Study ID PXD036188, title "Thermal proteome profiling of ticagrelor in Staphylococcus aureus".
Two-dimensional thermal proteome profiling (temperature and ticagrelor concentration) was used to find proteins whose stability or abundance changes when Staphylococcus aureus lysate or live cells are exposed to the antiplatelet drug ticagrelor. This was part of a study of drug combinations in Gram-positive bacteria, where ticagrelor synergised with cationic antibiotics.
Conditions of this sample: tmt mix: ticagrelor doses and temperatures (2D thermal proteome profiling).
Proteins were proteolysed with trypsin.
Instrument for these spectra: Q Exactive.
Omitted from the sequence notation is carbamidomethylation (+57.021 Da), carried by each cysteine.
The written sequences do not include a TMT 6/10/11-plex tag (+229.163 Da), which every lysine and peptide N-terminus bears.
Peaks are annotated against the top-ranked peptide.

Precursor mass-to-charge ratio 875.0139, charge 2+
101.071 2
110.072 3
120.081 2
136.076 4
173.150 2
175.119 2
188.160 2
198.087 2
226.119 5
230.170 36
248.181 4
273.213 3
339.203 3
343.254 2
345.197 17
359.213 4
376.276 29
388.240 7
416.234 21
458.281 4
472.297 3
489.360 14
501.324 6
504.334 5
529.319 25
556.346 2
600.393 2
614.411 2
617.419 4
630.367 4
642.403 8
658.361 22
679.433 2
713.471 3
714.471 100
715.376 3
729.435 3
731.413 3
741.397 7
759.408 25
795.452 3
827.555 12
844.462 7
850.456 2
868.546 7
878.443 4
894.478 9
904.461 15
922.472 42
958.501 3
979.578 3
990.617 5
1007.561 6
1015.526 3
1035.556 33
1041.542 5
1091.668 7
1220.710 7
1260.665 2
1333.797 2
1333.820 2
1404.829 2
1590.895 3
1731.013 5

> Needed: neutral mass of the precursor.
First m/z − 1.00728, then × 2: 1748.013 Da.

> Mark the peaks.
101.071 [imm. Q]; 136.076 [imm. Y]; 226.119 [int PQ]; 230.170 [cleaved tag]; 339.203 [int IPQ]; 345.197 [b1]; 376.276 [y1]; 388.240 [a2]; 416.234 [b2]; 489.360 [y2]; 501.324 [a3]; 529.319 [b3]; 600.393 [y3-NH3]; 617.419 [y3]; 630.367 [a4]; 658.361 [b4]; 714.471 [y4]; 731.413 [a5]; 741.397 [b5-H2O]; 759.408 [b5]; 827.555 [y5]; 894.478 [a6]; 904.461 [b6-H2O]; 922.472 [b6]; 990.617 [y6]; 1007.561 [a7]; 1035.556 [b7]; 1091.668 [y7]; 1220.710 [y8]; 1260.665 [b9]; 1333.797 [y9]; 1404.829 [y10]

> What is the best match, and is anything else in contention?
DAIETYIPQLK
Reliability: almost certain

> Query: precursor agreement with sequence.
+0.4 ppm, based on a calculated m/z of 875.0136.

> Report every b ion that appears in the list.
b1, b2, b3, b4, b5, b6, b7 and b9.

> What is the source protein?
TIGR00282 family metallophosphoesterase (GAY51_07510, A0A6A9GUI5), residues 16 to 26; number of other genes with the same peptide: 4.

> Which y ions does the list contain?
y1, y2, y3, y4, y5, y6, y7, y8, y9 and y10.